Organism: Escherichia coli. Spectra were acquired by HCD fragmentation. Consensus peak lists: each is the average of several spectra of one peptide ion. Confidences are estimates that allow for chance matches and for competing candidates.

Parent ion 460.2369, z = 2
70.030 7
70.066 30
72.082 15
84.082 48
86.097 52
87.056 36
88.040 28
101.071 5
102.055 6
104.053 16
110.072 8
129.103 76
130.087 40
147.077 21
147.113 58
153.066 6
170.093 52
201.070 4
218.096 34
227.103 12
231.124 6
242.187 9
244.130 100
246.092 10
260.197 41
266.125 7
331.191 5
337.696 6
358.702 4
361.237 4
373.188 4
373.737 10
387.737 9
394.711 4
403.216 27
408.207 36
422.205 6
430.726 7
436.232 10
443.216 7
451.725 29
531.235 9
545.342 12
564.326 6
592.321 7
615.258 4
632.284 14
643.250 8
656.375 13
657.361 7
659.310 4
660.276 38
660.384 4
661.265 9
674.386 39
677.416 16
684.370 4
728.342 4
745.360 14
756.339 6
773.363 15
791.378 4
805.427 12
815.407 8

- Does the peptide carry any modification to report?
  Modifications to report: none.

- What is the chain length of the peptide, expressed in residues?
  The peptide has 7 residues.

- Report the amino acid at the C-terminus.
  Lysine [K].

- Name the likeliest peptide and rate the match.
  NMERELK
Match confidence: firm, 99%

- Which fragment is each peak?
  84.082 imm. K-NH3; 86.097 imm. L/I; 87.056 a1+; 102.055 imm. E; 104.053 imm. M; 129.103 y1-H2O+; 130.087 y1-NH3+; 147.113 y1+; 218.096 a2+; 242.187 y2-H2O+; 246.092 b2+; 260.197 y2+; 266.125 b4++; 337.696 y5++; 403.216 y6++; 451.725 precursor-NH3++; 531.235 b4+; 545.342 y4+; 632.284 a5+; 643.250 b5-NH3+; 656.375 y5-H2O+; 657.361 y5-NH3+; 660.276 b5+; 674.386 y5+; 745.360 a6+; 756.339 b6-NH3+; 773.363 b6+; 805.427 y6+

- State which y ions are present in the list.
  y1, y2, y4, y5 and y6.

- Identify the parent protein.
  Trigger factor (tig, P0A850), residues 273 to 279.

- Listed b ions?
  b2, b4, b5 and b6.